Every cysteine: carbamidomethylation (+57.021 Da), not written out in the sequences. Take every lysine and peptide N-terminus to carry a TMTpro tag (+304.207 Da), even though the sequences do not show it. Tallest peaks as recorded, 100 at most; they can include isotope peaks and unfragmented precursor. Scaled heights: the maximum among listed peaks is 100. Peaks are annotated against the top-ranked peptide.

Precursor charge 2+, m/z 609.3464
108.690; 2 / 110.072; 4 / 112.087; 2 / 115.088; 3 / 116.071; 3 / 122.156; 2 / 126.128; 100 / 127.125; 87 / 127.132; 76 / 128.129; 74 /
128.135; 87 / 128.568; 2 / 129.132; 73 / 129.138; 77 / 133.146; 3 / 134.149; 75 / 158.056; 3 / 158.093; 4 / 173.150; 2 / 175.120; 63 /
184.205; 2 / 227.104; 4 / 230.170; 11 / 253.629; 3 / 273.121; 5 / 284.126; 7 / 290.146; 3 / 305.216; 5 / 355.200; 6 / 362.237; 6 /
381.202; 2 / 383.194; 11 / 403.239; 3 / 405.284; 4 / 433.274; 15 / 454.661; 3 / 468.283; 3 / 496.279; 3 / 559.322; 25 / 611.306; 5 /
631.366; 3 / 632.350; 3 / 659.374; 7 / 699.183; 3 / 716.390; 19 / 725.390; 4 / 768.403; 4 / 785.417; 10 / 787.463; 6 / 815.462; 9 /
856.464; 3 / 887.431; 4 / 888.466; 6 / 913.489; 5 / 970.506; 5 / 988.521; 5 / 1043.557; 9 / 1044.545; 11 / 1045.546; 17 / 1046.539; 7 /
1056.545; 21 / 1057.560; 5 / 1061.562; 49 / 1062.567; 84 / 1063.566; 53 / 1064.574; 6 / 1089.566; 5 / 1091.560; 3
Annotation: 175.120 y1 +R; 290.146 y2 +D; 559.322 y5 +GVI; 785.417 y7 +PE; 362.237 b1 +G; 433.274 b2 +A; 659.374 b4 +PE; 716.390 b5 +G; 815.462 b6 +V; 158.093 y1-NH3; 273.121 y2-NH3; 405.284 a2; 787.463 a6; 284.126 int. PEG; 383.194 int. PEGV; 496.279 int. PEGVI; 611.306 int. PEGVID; 112.087 imm(R-NH3); 305.216 tag ion; 126.128 reporter; 127.125 reporter; 127.132 reporter; 128.129 reporter; 128.135 reporter; 129.132 reporter; 129.138 reporter; 133.146 reporter; 134.149 reporter
Assignment: GAPEGVIDR - 99%
Monoisotopic mass: 1216.6736 Da; Precursor error: +3.8 ppm; Explained intensity: 70%; Bonds covered: 7 of 8; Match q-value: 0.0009; Residues the ladder does not order: P3-E4

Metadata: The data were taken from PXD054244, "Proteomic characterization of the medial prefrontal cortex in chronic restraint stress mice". The sample was sourced from Mus musculus. Recorded for this sample: material: medial prefrontal cortex. Proteins were cut into peptides with trypsin. Acquisition was done on Orbitrap Fusion Lumos.